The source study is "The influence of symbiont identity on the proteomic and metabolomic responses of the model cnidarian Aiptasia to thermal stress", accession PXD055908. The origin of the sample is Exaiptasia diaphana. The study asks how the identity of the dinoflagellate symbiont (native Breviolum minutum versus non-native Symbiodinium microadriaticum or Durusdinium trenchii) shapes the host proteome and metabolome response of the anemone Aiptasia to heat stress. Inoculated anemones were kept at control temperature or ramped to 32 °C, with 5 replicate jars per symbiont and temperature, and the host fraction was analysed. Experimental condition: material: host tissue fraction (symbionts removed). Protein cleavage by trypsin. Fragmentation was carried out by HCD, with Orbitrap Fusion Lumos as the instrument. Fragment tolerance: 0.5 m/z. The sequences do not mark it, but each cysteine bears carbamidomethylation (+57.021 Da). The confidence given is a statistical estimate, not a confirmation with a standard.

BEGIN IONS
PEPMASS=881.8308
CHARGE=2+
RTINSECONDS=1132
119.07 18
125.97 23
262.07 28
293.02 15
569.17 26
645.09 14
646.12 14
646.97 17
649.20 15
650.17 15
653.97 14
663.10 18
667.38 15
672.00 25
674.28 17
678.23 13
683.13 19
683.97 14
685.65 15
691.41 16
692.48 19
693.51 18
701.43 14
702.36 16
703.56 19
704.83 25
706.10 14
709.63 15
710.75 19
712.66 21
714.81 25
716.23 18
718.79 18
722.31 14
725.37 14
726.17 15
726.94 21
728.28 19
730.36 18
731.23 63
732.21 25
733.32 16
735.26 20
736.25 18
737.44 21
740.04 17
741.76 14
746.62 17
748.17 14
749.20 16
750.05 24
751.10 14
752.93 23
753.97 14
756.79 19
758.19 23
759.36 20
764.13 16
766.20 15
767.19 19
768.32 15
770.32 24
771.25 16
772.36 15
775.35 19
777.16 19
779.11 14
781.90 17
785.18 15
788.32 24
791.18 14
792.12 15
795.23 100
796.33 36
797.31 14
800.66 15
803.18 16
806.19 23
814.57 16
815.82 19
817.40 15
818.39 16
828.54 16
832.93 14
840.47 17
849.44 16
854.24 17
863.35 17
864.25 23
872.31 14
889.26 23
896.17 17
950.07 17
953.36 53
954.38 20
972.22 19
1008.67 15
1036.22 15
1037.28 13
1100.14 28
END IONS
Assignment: TCGTDQM(ox)GTPESM(ox)CR
Probability: 99%
Mods: oxidation on M7 and oxidation on M13
Theoretical neutral mass: 1761.6426 Da
Precursor mass error: +2.5 ppm
Bonds covered: 5 of 14
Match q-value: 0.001
Neutral mass: 1761.647 Da
Labelled peaks: 262.07 = b2+ | 569.17 = y4+ | 645.09 = b6-H2O+ | 663.10 = b6+ | 795.23 = y6+ | 796.33 = y6+ 13C | 953.36 = y8+ | 954.38 = y8+ 13C